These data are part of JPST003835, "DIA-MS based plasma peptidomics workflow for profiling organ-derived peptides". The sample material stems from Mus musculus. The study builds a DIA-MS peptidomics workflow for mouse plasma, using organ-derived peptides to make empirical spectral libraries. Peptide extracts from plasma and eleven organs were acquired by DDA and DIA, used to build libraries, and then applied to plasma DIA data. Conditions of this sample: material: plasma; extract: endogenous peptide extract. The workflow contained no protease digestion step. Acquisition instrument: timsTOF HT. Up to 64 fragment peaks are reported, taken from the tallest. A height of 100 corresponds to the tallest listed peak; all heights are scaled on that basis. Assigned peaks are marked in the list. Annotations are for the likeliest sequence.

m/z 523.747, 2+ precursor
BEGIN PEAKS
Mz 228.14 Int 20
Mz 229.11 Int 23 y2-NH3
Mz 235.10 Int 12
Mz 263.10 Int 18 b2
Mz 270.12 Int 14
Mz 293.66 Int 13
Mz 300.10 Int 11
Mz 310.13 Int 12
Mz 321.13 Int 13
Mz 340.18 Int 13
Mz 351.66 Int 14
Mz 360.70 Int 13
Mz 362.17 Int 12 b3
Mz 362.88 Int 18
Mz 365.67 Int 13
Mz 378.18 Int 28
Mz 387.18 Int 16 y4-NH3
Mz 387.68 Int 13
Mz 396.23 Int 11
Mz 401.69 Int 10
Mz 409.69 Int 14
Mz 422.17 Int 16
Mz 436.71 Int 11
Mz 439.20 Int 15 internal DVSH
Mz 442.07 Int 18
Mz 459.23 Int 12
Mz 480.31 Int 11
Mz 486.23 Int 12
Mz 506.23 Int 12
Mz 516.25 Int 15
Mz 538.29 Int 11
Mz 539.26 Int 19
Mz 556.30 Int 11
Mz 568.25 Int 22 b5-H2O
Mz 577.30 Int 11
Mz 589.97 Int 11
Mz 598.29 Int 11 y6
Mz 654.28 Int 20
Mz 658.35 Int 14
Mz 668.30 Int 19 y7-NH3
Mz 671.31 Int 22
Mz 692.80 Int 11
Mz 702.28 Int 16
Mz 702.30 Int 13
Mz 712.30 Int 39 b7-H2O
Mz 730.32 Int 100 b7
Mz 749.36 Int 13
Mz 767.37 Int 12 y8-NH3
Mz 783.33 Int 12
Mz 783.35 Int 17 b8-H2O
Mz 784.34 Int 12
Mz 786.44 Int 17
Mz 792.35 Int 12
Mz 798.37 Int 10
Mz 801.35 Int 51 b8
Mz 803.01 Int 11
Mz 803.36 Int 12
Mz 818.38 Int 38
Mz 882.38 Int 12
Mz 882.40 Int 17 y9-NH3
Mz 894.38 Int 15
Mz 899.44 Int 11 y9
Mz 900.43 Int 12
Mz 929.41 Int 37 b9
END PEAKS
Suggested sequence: FDVSHGSAQV
Posterior probability: 99%
Alternatives: none
Modified residues: none | Theoretical neutral mass: 1045.4829 Da | Cleavages seen: 7 of 9 | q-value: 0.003